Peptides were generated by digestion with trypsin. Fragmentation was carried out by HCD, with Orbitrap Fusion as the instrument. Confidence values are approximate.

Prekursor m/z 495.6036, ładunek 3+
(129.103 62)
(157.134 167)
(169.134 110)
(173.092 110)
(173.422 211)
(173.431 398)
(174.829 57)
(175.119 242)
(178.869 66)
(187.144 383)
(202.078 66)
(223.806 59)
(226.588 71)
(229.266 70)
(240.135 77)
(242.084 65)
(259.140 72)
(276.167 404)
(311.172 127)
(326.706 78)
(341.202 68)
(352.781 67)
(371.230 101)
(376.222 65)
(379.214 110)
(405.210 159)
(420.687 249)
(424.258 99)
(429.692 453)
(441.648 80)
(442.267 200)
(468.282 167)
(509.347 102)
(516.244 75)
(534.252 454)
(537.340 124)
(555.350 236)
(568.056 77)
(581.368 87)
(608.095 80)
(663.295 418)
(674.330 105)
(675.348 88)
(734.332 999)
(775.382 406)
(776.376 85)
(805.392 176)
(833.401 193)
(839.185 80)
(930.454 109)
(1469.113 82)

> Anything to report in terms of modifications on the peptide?
Negative.

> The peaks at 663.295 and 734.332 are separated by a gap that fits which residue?
The separation is 71.037, consistent with alanine (A) at residue mass 71.037.

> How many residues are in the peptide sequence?
Residue count: 13.

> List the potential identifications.
EKLIAPVAEEETR
ID confidence: good, 90%
Competing matches: EKLAIPVAEEETR [speculative, 10%]

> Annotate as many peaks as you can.
175.12: y1, 240.14: b2-H2O, 259.14: y2-NH3, 276.17: y2, 326.71: b6^2, 371.23: b3, 405.21: y3, 516.24: y4-H2O, 534.25: y4, 537.34: b5-H2O, 555.35: b5, 663.30: y5, 734.33: y6, 833.40: y7, 930.45: y8

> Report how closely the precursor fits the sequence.
The error is +0.5 ppm, given a calculated m/z of 495.6034.

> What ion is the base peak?
The ion observed at m/z 734.332 is y6. It represents the last 6 residues (AEEETR), charge 1+.